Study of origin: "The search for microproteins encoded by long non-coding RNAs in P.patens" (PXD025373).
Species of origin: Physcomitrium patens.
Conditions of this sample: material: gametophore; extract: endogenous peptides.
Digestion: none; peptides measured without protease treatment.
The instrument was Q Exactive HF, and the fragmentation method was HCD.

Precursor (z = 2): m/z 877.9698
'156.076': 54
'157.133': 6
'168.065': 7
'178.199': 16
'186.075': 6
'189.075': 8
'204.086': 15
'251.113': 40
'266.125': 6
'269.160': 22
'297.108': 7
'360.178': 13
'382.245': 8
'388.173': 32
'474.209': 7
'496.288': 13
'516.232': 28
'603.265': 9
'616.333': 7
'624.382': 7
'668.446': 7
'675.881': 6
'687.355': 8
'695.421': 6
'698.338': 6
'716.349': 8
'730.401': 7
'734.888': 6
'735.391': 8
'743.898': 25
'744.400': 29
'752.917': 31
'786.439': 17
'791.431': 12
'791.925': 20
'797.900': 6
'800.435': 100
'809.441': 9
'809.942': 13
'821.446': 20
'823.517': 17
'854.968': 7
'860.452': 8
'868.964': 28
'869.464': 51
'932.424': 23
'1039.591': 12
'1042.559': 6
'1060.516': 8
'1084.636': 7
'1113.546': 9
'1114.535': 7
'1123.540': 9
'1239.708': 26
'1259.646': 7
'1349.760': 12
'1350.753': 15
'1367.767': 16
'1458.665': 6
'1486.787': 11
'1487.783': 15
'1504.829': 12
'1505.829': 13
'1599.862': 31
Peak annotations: 156.076 is y1 +H | 269.160 is y2 +L | 382.245 is y3 +L | 496.288 is y4 +N | 624.382 is y5 +K | 695.421 is y6 +A | 823.517 is y7 +K | 1039.591 is y9 +TD | 1239.708 is y11 +SL | 1367.767 is y12 +Q | 1504.829 is y13 +H | 752.917 is y13^2 | 821.446 is y14^2 +H | 251.113 is b2 +(+42.01)-AH | 388.173 is b3 +H | 516.232 is b4 +Q | 603.265 is b5 +S | 716.349 is b6 +L | 932.424 is b8 +TD | 1060.516 is b9 +K | 1259.646 is b11 +AK | 687.355 is b12^2 +N | 1486.787 is b13 +L | 743.898 is b13^2 | 1599.862 is b14 +L | 800.435 is b14^2 | 1349.760 is y12-H2O | 744.400 is y13-NH3^2 | 698.338 is b6-H2O | 1113.546 is b10-H2O | 1114.535 is b10-NH3 | 734.888 is b13-H2O^2 | 791.431 is b14-H2O^2 | 791.925 is b14-NH3^2 | 360.178 is a3 | 868.964 is parent-H2O^2 | 869.464 is parent-NH3^2 | 266.125 is int HQ | 735.391 is b13-H2O^2 13C | 1350.753 is y12-H2O 13C | 1487.783 is b13 13C | 1505.829 is y13 13C
Peptide call: (+42.01)-AHHQSLTDKAKNLLH [99%]
Chemical formula: C76H123N25O23
Calculated mass: 1753.9224 Da
Precursor error: +1.5 ppm
Intensity explained: 81%
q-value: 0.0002
Protein match: Dehydrin (LOC112273317, A9T1S1)
Taxon: Physcomitrium patens
Measured neutral mass: 1753.925 Da
Residues whose order the peaks leave open: T7-D8